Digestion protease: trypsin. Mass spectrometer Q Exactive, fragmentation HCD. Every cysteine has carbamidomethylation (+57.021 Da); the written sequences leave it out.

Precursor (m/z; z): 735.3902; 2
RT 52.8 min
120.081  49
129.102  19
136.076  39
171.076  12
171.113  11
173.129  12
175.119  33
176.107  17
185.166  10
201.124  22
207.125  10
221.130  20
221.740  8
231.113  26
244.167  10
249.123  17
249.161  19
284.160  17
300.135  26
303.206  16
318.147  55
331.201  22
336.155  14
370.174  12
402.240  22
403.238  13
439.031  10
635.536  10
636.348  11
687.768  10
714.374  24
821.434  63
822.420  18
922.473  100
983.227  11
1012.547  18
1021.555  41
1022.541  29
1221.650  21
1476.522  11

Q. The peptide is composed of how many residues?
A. The peptide is 13 residues long.

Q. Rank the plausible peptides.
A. FTSLVTGQYAQVR (very high)

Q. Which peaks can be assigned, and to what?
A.
922.473 y8
821.434 y7
318.147 b3-H2O
120.081 Imm-F
1021.555 y9
136.076 Imm-Y
175.119 y1
231.113 b2-H2O
201.124 SL internal
402.240 y3
1221.650 y11
221.130 a2
249.123 b2
336.155 b3
173.129 SL-CO internal
636.348 y5

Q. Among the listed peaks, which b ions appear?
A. b2 and b3.